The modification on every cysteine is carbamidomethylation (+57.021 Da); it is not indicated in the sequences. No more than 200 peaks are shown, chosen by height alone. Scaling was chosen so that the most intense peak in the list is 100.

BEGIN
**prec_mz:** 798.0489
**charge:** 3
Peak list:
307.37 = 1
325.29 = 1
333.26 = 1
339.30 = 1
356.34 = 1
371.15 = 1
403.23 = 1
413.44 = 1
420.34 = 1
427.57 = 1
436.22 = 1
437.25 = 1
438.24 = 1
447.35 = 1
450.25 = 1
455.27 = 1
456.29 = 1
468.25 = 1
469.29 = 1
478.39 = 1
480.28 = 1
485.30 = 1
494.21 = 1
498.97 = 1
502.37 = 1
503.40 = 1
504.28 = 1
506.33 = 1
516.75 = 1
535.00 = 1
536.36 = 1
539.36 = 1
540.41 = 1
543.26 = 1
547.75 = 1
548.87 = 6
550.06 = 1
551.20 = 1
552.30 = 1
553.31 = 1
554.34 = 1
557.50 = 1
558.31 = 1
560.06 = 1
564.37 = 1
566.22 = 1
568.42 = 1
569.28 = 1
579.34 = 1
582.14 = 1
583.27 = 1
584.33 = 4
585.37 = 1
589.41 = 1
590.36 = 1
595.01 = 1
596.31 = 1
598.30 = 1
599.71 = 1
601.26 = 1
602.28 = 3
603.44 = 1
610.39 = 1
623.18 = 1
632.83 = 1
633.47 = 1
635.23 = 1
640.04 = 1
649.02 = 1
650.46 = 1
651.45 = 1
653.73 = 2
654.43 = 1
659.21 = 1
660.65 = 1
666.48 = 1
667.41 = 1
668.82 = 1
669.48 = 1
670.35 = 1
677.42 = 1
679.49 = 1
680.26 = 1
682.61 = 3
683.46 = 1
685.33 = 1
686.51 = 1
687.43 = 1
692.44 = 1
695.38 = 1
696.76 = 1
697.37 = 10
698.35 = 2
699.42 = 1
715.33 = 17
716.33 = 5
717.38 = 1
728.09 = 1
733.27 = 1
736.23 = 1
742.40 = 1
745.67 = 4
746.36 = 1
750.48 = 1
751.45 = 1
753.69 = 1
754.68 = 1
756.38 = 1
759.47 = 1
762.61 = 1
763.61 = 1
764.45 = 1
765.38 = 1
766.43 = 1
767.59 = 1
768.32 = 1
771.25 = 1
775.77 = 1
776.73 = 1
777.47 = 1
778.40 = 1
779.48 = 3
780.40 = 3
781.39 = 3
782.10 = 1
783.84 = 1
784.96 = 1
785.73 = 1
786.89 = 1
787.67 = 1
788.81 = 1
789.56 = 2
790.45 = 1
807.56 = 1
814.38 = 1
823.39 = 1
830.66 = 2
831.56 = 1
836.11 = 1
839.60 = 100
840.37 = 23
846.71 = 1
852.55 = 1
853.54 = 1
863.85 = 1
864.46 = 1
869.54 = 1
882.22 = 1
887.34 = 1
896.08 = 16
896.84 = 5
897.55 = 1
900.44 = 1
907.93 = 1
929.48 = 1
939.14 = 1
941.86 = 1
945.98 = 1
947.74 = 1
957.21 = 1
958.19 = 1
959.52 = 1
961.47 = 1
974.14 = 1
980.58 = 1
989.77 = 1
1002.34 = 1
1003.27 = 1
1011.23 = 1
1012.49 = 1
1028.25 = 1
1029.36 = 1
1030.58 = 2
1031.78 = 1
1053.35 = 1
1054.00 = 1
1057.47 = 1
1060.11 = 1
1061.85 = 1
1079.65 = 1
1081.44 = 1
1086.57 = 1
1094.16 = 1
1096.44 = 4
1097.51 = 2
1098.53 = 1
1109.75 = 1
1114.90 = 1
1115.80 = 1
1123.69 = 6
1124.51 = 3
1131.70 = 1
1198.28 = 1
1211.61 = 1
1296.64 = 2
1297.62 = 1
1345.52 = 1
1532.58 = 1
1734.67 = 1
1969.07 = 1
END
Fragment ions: 548.87 -> y9(2+), 584.33 -> b7-18, 585.37 -> b7-18+i, 602.28 -> b7, 603.44 -> b7+i, 682.61 -> y12(2+), 697.37 -> b15(2+) or b8-18, 715.33 -> b8, 716.33 -> b8+i, 830.66 -> y15-18(2+), 839.60 -> y15(2+), 896.08 -> y16(2+), 1030.58 -> b21(2+), 1096.44 -> y9, 1097.51 -> y9+i
Proposed peptide: ESATGGVIPGCGPLPM(ox)SDGLFWK
Certainty: 90%
Other possibilities: none
Mods: oxidation on M16
Theoretical neutral mass: 2391.1239 Da
Error: +0.4 ppm
Intensity explained: 54%

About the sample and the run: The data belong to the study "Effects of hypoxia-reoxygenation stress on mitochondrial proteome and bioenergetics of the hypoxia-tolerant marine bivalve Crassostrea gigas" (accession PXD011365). The sample was taken from Magallana gigas. The proteins had been digested by trypsin. Fragment tolerance: 0.5 m/z.